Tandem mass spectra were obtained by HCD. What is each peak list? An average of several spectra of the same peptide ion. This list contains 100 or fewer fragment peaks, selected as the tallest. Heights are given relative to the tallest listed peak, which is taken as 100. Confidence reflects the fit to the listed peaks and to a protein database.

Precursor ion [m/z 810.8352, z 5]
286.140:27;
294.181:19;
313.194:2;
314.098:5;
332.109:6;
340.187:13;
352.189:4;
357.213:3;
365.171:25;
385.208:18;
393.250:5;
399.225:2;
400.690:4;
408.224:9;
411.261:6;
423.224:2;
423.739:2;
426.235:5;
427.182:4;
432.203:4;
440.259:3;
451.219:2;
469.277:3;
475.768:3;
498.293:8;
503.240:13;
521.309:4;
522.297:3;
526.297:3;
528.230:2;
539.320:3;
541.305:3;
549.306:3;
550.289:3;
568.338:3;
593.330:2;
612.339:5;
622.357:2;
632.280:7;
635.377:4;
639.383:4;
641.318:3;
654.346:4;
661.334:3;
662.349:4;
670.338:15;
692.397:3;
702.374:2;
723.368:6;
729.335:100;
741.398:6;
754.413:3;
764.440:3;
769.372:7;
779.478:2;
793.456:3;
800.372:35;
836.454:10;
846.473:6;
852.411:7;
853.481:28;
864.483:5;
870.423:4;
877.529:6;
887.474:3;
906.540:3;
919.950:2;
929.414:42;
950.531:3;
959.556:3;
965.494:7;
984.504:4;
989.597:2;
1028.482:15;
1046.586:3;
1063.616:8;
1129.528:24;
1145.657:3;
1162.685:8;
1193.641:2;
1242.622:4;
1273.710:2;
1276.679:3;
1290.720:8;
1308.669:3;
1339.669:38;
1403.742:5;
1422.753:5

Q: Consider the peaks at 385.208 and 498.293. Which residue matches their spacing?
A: Between the peaks lies a gap of 113.085, matching leucine or isoleucine (L/I), for which the residue mass is 113.084.

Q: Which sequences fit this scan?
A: DVAVLNQLPLVQPEIVPVGATIDDTLPITVEAPEAC(cam)PR
Chance of being right: 99%

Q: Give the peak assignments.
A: 286.140 b3, 314.098 internal DDT-H2O, 332.109 internal DDT, 340.187 internal PEI, 357.213 a4, 365.171 y6²⁺, 385.208 b4, 400.690 y7²⁺, 411.261 internal PITV, 426.235 internal PVGAT, 427.182 internal EAPE, 432.203 y3, 469.277 internal LNQL, 498.293 b5, 503.240 y4, 539.320 internal PVGATI, 612.339 b6, 632.280 y5, 635.377 internal PEIVPV, 661.334 y12-H2O²⁺, 670.338 y12²⁺, 723.368 b7-NH3, 729.335 y6, 800.372 y7, 836.454 b8-NH3, 853.481 b8, 929.414 y8, 950.531 b9, 1028.482 y9, 1046.586 b10-NH3, 1063.616 b10, 1129.528 y10, 1145.657 b11-NH3, 1162.685 b11, 1242.622 y11, 1273.710 b12-NH3, 1339.669 y12

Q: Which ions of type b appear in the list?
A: b3, b4, b5, b6, b8, b9, b10 and b11.

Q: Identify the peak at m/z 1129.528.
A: m/z 1129.528: y10, the last 10 residues (TVEAPEACPR), charge 1+.

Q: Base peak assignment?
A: m/z 729.335, ion y6, the last 6 residues (PEACPR), charge 1+.

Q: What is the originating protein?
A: Phenylalanine--tRNA ligase beta subunit (pheT, P07395), residues 178 to 215.